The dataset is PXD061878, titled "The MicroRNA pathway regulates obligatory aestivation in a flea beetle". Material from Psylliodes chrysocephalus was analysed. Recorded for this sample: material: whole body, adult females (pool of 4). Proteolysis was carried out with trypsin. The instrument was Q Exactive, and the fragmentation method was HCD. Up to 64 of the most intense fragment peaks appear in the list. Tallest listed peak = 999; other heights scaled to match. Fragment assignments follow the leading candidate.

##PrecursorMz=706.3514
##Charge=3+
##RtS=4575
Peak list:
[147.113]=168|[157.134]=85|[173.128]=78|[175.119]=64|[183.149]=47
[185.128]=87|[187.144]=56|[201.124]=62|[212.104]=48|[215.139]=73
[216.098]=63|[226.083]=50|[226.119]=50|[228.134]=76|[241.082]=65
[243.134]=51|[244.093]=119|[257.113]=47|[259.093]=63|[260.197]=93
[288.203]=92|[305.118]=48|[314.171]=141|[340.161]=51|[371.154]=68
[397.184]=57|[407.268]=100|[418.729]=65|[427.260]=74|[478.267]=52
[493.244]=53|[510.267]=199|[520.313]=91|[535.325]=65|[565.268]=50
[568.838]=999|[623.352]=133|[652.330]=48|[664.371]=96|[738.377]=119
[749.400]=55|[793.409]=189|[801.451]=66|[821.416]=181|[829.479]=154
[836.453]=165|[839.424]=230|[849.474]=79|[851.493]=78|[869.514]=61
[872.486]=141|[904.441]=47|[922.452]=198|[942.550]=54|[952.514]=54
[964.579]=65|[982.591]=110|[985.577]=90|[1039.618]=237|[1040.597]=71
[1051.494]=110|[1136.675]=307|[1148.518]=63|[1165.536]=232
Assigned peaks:
1165.536 y(9)
839.424 b(8)
510.267 b(5)
922.452 y(7)
793.409 y(6)
821.416 b(8)-18
147.113 y(1)
623.352 b(6)
738.377 b(7)
1051.494 y(8)
407.268 y(3)
664.371 y(5)
260.197 y(2)
535.325 y(4)
1148.518 y(9)-17
397.184 b(4)
952.514 b(9)
493.244 b(5)-17
340.161 b(3)
212.104 b(2)
904.441 y(7)-18
Proposed peptide: NPQGIIDTINEEEEQFLK - secure
Modified residues: none
Chemical formula: C92H145N23O34
Theoretical neutral mass: 2116.0324 Da
Error: -0.0 ppm
Matched intensity: 35%
Bond coverage: 16 of 17
Organism: Psylliodes chrysocephalus
Order taken from the database: N1-P2